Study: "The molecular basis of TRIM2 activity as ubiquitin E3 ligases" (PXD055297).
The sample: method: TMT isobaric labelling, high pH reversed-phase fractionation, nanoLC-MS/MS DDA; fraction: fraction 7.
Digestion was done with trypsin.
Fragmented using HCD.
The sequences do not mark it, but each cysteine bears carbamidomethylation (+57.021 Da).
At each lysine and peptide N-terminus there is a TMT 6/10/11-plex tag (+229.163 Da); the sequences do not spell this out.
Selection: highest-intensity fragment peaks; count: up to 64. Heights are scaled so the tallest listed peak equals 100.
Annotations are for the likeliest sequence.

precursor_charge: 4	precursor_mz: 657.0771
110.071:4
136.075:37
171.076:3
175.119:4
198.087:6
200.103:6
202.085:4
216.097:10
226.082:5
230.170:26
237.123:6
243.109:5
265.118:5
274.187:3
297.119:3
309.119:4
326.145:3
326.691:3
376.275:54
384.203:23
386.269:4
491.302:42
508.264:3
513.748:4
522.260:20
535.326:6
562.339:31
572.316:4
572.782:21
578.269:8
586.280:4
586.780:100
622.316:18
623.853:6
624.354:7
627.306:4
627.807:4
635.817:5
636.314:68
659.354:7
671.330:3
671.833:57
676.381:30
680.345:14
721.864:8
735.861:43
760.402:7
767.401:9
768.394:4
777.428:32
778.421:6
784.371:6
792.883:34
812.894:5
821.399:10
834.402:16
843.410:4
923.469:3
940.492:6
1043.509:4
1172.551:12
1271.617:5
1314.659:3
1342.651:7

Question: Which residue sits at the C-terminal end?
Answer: That is lysine (K).

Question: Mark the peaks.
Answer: imm(H) = 110.071 | imm(Y) = 136.075 | internal NT-H2O = 198.087 | internal AQ = 200.103 | internal NT = 216.097 | tag ion = 230.170 | internal TY-CO = 237.123 | internal QN = 243.109 | internal TY = 265.118 | b(3)++ = 326.691 | y(1) = 376.275 | b(4)++ = 384.203 | b(1) = 386.269 | y(2) = 491.302 | b(6)-NH3++ = 513.748 | b(6)++ = 522.260 | y(3) = 562.339 | b(7)-NH3++ = 578.269 | b(7)++ = 586.780 | b(8)-H2O++ = 627.306 | b(8)-H2O++ isotope = 627.807 | b(8)++ = 636.314 | y(4)-NH3 = 659.354 | b(9)++ = 671.833 | y(4) = 676.381 | b(10)++ = 735.861 | y(5)-NH3 = 760.402 | b(4) = 767.401 | y(5) = 777.428 | b(11)-NH3++ = 784.371 | b(11)++ = 792.883 | b(12)-H2O++ = 834.402 | b(12)++ = 843.410 | y(6)-NH3 = 923.469 | y(6) = 940.492 | b(6) = 1043.509 | b(7) = 1172.551 | b(8) = 1271.617 | a(9) = 1314.659 | b(9) = 1342.651

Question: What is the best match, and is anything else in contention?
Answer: RHEDFEEVAQNTYTNADK, 0.99

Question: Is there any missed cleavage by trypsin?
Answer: missed=1; after R1.

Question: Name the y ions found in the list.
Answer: y1, y2, y3, y4, y5 and y6.